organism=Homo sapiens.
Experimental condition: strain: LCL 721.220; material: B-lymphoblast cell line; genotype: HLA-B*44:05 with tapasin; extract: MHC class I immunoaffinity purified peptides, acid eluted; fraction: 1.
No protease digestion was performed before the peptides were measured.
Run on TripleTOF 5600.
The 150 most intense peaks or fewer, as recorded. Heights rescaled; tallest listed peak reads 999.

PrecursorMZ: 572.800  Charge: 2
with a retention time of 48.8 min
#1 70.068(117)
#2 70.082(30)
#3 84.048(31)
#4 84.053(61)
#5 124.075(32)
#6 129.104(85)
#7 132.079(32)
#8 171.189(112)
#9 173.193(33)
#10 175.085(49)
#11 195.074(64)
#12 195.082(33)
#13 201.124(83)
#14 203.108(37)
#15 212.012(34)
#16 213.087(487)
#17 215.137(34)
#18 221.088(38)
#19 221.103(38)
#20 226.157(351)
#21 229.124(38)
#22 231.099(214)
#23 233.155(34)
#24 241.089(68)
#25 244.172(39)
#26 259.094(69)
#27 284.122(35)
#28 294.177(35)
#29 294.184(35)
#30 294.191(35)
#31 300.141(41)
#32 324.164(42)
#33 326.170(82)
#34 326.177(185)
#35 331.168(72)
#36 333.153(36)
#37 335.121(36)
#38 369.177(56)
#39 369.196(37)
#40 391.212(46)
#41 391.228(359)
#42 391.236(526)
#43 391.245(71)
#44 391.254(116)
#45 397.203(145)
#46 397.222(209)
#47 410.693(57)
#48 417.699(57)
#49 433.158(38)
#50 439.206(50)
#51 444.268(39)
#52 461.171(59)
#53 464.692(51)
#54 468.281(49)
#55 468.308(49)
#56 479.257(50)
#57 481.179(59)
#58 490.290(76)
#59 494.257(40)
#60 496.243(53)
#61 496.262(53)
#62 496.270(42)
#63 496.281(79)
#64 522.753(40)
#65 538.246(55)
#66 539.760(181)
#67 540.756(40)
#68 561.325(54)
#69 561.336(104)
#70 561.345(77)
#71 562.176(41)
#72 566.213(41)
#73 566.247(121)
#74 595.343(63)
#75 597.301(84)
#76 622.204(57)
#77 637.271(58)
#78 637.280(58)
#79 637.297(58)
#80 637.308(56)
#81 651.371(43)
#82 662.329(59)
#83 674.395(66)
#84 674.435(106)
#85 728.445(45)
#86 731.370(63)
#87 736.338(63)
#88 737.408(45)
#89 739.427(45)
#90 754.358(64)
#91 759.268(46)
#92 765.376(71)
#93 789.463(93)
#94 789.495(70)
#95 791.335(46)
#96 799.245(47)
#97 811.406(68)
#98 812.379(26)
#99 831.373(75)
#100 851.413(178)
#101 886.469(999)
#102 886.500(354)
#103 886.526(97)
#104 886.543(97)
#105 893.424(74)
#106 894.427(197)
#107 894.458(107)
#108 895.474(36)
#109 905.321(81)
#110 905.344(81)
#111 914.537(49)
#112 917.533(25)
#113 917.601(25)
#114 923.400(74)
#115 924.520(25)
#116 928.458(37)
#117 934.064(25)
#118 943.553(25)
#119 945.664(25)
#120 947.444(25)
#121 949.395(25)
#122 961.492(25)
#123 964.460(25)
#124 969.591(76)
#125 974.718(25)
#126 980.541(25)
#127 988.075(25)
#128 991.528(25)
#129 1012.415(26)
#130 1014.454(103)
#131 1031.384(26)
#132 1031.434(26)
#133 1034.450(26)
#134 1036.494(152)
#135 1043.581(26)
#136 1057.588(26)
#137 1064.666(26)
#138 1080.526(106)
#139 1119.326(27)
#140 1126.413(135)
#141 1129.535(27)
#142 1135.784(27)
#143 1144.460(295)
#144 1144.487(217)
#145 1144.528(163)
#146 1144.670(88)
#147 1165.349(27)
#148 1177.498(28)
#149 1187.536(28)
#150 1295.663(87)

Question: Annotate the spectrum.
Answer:
| m/z | ion |
|---|---|
| 294.18 | y2 |
| 391.24 | y3 |
| 561.34 | y5 |
| 674.44 | y6 |
| 789.46 | y7 |
| 886.50 | y8 |
| 259.09 | b2 |
| 754.36 | b7 |
| 851.41 | b8 |
| 566.25 | b5-H2O |
| 637.28 | b6-H2O |
| 736.34 | b7-H2O |
| 961.49 | b9-H2O |
| 231.10 | a2 |
| 70.07 | imm. P |

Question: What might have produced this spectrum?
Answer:
* EEPDIAVPKF [0.99]

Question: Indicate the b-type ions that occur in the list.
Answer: b2, b7 and b8.

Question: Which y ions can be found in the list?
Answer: y2, y3, y5, y6, y7 and y8.

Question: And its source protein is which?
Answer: Coiled-coil domain-containing protein 137 (CCDC137, Q6PK04), residues 105 to 114.